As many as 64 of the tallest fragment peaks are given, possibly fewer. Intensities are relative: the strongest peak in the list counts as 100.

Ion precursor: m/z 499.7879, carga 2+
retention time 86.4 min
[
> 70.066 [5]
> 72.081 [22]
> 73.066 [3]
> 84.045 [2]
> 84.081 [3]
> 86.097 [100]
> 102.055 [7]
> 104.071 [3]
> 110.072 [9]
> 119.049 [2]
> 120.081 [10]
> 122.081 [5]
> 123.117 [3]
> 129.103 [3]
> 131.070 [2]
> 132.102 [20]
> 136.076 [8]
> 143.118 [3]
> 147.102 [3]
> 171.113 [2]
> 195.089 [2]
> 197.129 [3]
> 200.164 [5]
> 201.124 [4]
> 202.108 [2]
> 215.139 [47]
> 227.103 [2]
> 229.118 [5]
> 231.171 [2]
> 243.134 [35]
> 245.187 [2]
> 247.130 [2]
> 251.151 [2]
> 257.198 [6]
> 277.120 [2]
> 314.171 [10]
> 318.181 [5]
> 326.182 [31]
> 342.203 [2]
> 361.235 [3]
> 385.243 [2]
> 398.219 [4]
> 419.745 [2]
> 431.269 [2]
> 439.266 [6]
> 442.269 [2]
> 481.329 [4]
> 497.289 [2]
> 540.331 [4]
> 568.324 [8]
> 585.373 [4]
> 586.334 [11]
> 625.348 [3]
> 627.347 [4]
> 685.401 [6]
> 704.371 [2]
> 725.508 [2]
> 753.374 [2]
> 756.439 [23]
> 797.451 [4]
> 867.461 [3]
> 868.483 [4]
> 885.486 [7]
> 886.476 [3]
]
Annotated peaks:
86.10 → immonium L/I
215.14 → a2
243.13 → b2
326.18 → y3
756.44 → y7
72.08 → immonium V
132.10 → y1
586.33 → y5
120.08 → immonium F
314.17 → b3
110.07 → immonium H
885.49 → y8
102.06 → immonium E
439.27 → y4
685.40 → y6
318.18 → int. AVF
398.22 → int. FIH
171.11 → y2-H2O
84.05 → immonium E-H2O
497.29 → int. VFIH
251.15 → int. IH
195.09 → int. HG
Rank 1: LEAVFIHGL
Confidence: 99%
Runners-up: none in contention
Molecular formula: C48H75N11O12 | Calculated mass: 997.5597 Da | Precursor mass error: +1.6 ppm | Matched intensity: 73% | Cleavages seen: 7 of 8 | Protein's organism: Homo sapiens

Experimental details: The sample comes from Homo sapiens. Conditions of this sample: strain: HMy2.C1R transfected with HLA-B*40:02; material: B lymphoblastoid cells; extract: HLA class I-bound peptides (W6/32 immunoaffinity, acid elution). Digestion protocol: none (no protease). Peptides were fragmented with HCD and the spectra were recorded on Q Exactive.